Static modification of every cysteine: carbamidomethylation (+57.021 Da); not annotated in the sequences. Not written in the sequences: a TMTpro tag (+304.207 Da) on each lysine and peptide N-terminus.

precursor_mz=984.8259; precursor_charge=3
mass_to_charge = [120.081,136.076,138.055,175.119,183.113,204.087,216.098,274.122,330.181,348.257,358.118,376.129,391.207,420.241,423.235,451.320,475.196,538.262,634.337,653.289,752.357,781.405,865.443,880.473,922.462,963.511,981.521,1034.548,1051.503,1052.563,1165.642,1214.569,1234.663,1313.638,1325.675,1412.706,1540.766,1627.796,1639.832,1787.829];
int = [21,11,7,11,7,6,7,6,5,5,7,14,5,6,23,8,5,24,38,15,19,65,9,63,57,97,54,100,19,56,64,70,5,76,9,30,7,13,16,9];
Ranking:
- DVDFVTALCSQVVYEGLVDDTFR (0.99)
Modified residues: only the fixed ones; Molecular formula: C125[13C]7H203N29[15N]2O43S; Calculated monoisotopic mass: 2951.4547 Da; Precursor mass error: +0.4 ppm; Explained intensity: 96%; Species: Rattus norvegicus
Marked peaks:
imm. F 120.081
imm. Y 136.076
y1 175.119
int. SQ 216.098
int. LC 274.122
int. CSQ-H2O 358.118
int. CSQ 376.129
b1 420.241
y3 423.235
int. CSQV 475.196
y4 538.262
b3 634.337
y5 653.289
y6 752.357
b4 781.405
y7 865.443
b5 880.473
y8 922.462
b6-H2O 963.511
b6 981.521
b7-H2O 1034.548
y9 1051.503
b7 1052.563
b8 1165.642
y10 1214.569
y11 1313.638
b9 1325.675
b10 1412.706
b11 1540.766
y14 1627.796
b12 1639.832
y15 1787.829

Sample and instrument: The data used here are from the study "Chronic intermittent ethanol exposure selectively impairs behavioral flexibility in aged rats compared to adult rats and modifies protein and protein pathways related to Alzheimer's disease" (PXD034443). In terms of species, the sample is from Rattus norvegicus. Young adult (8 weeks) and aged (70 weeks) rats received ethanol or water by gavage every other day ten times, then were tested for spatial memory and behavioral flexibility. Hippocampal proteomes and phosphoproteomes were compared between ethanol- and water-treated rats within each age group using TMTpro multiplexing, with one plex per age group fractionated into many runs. Sample conditions: material: hippocampus; time: aged (70 weeks old at start); tmt mix: ethanol gavage and water gavage rats; fraction: 24. Proteins were digested with trypsin. Analysis was carried out on Q Exactive HF.